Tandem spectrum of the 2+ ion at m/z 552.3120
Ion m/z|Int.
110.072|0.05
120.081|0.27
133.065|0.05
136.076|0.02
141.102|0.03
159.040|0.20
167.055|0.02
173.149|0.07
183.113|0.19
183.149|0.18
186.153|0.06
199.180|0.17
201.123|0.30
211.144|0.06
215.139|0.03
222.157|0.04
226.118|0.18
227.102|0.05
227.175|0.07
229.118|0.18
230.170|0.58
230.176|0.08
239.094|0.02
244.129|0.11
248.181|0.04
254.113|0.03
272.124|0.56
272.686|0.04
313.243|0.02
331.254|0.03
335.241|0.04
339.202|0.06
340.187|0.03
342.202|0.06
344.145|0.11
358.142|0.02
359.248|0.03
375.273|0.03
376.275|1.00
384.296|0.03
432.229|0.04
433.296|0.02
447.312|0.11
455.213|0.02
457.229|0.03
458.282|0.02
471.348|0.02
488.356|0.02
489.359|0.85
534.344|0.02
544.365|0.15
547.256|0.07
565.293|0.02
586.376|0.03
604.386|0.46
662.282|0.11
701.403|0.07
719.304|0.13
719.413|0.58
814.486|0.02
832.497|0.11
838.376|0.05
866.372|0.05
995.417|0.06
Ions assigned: y1 +K(+229.16) 376.275; y3 +LD 604.386; y4 +D 719.413; y5 +L 832.497; b3 +(+42.01)-AGT 272.124; y1-NH3 359.248; y3-H2O 586.376; y4-H2O 701.403; y5-H2O 814.486; b3-H2O 254.113; a3 244.129; internal LDL 342.202; internal DLD 344.145; internal LDLD 457.229; whole tag 230.170
Candidate peptides:
* (+42.01)-AGTLDLDK(+229.16)	65%
* (+42.01)-AGTLDDLK(+229.16)	30%
These differ by one swap of neighbours.
Measured neutral mass: 1102.609 Da

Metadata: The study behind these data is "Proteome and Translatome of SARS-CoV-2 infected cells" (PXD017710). The sample comes from Homo sapiens. Conditions of this sample: run type: fraction series; material: cells; fraction: 1. Proteolysis: trypsin. Acquisition details: instrument Q Exactive HF, fragmentation HCD.